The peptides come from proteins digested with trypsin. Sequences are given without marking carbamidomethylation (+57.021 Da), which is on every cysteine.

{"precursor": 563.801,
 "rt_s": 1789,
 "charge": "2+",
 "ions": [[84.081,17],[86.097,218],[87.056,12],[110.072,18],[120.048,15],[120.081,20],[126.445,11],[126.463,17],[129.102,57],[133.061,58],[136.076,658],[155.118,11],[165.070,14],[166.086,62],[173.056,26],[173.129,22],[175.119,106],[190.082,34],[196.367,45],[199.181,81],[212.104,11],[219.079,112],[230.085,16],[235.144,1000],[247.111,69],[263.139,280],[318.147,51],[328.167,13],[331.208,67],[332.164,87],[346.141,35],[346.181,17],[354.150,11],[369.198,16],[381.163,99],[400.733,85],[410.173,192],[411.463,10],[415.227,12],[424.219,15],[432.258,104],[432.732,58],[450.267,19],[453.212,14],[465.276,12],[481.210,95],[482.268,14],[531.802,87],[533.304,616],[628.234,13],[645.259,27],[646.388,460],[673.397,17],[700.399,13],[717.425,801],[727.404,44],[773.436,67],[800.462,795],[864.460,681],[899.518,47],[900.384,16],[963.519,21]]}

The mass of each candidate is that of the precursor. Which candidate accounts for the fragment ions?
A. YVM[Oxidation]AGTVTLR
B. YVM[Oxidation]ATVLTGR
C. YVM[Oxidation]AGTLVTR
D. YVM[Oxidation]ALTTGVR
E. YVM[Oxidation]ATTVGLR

Choice D (YVM[Oxidation]ALTTGVR). b and y ions matched to peaks: 10 for A, 10 for B, 10 for C, 12 for D and 10 for E.

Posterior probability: 99%
Matched peaks: 86.097 = imm L/I, 136.076 = imm Y, 175.119 = y1, 219.079 = internal M[Oxidation]A, 235.144 = a2, 247.111 = internal VM[Oxidation], 263.139 = b2, 318.147 = internal VM[Oxidation]A, 331.208 = y3, 332.164 = internal M[Oxidation]AL, 400.733 = y8-CH4SO²⁺, 410.173 = b3, 415.227 = y4-NH3, 424.219 = y8-NH3²⁺, 432.258 = y4, 432.732 = y8²⁺, 450.267 = y9-CH4SO²⁺, 481.210 = b4, 482.268 = y9²⁺, 531.802 = parent-CH4SO²⁺, 533.304 = y5, 646.388 = y6, 700.399 = y7-NH3, 717.425 = y7, 800.462 = y8-CH4SO, 864.460 = y8